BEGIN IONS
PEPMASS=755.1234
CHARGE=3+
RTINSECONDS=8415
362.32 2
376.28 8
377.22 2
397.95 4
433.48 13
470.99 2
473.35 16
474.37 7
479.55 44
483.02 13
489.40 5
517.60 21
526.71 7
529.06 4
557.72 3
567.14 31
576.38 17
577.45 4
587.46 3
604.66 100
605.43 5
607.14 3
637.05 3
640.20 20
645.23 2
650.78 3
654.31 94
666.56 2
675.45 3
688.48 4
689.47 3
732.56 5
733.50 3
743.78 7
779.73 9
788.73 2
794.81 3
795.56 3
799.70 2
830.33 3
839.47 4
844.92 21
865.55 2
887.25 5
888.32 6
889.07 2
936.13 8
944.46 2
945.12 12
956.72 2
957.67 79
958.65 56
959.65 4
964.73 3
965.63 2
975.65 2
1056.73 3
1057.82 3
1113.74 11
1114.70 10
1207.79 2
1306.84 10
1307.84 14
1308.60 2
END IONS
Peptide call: [TMT6plex]-HSVLGAAVSVGVPQGVSLK[TMT6plex] (secure, 99%)
PTMs: a TMT 6/10/11-plex tag on the N-terminus and a TMT 6/10/11-plex tag on K19
Calculated monoisotopic mass: 2262.3465 Da
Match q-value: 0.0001
Species: Homo sapiens
Observed mass: 2262.348 Da
Fragment assignments: b5 2+ at 362.32, y1 at 376.28, y1 13C at 377.22, b6 2+ at 397.95, b7 2+ at 433.48, y7 2+ at 479.55, b8 2+ at 483.02, y2 at 489.40, b9-H2O 2+ at 517.60, y8 2+ at 529.06, b10-H2O 2+ at 567.14, b11 2+ at 604.66, y10 2+ at 607.14, b12 2+ at 654.31, b4 at 666.56, y4 at 675.45, y5 at 732.56, b16 2+ at 844.92, b7 at 865.55, y7 at 957.67, y7 13C at 958.65, b8 at 964.73, y8 at 1056.73, y9 at 1113.74, b11 at 1207.79, b12 at 1306.84

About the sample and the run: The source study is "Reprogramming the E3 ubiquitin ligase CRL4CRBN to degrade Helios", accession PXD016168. The sample is from Homo sapiens. Experimental condition: run type: fraction series; strain: Jurkat; material: cells; health: T-cell acute lymphoblastic leukemia cell line; time: 4 hours; tmt channels: vehicle (DMSO) x3, ALV1 1 µM, ALV2 1 µM; fraction: 11. Cleavage enzyme: trypsin. MS/MS on Orbitrap Fusion Lumos, fragmentation by CID. MS2 resolution: low (0.5 m/z tolerance).